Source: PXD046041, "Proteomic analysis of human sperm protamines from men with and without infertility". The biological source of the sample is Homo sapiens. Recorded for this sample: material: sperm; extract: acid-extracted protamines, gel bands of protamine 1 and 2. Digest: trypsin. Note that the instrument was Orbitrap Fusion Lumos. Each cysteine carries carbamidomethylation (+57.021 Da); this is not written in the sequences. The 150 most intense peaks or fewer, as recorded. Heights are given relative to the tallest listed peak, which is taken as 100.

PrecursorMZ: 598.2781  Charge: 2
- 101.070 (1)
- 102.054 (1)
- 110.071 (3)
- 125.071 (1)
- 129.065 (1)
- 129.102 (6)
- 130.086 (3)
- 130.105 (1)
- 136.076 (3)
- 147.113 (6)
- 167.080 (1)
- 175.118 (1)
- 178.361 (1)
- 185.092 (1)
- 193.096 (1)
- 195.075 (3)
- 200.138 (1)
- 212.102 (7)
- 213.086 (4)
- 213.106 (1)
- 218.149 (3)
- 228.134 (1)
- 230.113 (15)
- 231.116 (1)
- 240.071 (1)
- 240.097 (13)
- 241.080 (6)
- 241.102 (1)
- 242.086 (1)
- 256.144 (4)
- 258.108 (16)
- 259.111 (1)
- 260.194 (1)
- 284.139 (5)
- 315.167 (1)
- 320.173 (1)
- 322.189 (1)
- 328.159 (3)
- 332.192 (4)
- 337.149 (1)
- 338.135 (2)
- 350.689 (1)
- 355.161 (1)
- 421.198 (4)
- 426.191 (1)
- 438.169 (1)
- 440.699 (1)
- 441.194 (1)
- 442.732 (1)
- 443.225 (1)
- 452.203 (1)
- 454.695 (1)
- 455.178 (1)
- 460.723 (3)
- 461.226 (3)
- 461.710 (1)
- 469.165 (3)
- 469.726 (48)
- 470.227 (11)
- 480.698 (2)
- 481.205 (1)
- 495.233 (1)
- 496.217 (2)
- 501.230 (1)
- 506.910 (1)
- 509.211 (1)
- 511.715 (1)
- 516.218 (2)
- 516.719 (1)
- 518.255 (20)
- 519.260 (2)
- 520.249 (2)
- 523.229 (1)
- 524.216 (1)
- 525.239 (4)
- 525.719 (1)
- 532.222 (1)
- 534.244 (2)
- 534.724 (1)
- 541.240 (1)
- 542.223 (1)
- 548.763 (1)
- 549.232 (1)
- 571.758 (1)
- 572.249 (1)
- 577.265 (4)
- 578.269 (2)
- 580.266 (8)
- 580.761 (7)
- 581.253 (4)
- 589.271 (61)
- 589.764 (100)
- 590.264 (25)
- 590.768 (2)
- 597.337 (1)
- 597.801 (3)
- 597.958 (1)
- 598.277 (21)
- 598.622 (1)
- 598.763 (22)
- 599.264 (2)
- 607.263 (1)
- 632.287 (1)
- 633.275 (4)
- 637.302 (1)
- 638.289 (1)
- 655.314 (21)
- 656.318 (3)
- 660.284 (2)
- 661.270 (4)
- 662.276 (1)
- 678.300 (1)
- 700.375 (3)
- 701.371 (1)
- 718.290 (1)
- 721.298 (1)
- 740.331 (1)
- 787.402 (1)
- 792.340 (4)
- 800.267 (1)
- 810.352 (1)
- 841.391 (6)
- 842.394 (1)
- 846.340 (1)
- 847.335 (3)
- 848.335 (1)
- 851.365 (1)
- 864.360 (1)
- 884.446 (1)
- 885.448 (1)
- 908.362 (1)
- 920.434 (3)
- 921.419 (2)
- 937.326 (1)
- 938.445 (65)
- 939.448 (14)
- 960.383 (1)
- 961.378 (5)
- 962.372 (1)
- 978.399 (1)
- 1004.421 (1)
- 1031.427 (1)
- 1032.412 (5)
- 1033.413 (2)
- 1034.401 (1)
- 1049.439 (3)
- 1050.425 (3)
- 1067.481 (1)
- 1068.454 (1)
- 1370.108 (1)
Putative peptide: QEPWHGENAK [firm]
Modifications: none
Mass error: -0.1 ppm
Explained intensity: 80%
Species: Homo sapiens
Observed mass: 1194.542 Da
Order taken from the database: G6-E7
Fragment ions:
  101.070 a(1)
  102.054 immonium E
  110.071 immonium H
  129.102 y(1)-18
  130.086 y(1)-17
  130.105 y(1)-18 13C
  147.113 y(1)
  200.138 y(2)-18
  218.149 y(2)
  230.113 a(2)
  231.116 a(2) 13C
  240.097 b(2)-18
  241.080 b(2)-17
  241.102 b(2)-18 13C
  242.086 b(2)-17 13C
  256.144 internal PW-28
  258.108 b(2)
  259.111 b(2) 13C
  284.139 internal PW
  315.167 y(3)-17
  328.159 y(6)^2+
  332.192 y(3)
  337.149 b(3)-18
  338.135 b(3)-17
  355.161 b(3)
  421.198 y(7)^2+
  438.169 internal HGEN
  443.225 y(4)-18
  460.723 y(8)-18^2+
  461.226 y(8)-18^2+ 13C
  469.726 y(8)^2+
  470.227 y(8)^2+ 13C
  480.698 b(8)-18^2+
  501.230 y(5)-17
  516.218 b(9)-18^2+
  516.719 b(9)-18^2+ 13C
  518.255 y(5)
  519.260 y(5) 13C
  523.229 b(4)-18
  524.216 b(4)-17
  525.239 y(9)-18^2+
  534.244 y(9)^2+
  541.240 b(4)
  589.271 precursor-18^2+
  589.764 precursor-17^2+
  590.264 precursor-17^2+ 13C
  590.768 precursor-17^2+ 13C2
  598.277 precursor^2+
  607.263 internal PWHGE
  637.302 y(6)-18
  638.289 y(6)-17
  655.314 y(6)
  656.318 y(6) 13C
  660.284 b(5)-18
  661.270 b(5)-17
  662.276 b(5)-17 13C
  678.300 b(5)
  718.290 b(6)-17
  721.298 internal PWHGEN
  841.391 y(7)
  842.394 y(7) 13C
  847.335 b(7)-17
  848.335 b(7)-17 13C
  864.360 b(7)
  920.434 y(8)-18
  921.419 y(8)-17
  938.445 y(8)
  939.448 y(8) 13C
  961.378 b(8)-17
  978.399 b(8)
  1031.427 b(9)-18
  1032.412 b(9)-17
  1033.413 b(9)-17 13C
  1049.439 b(9)
  1067.481 y(9)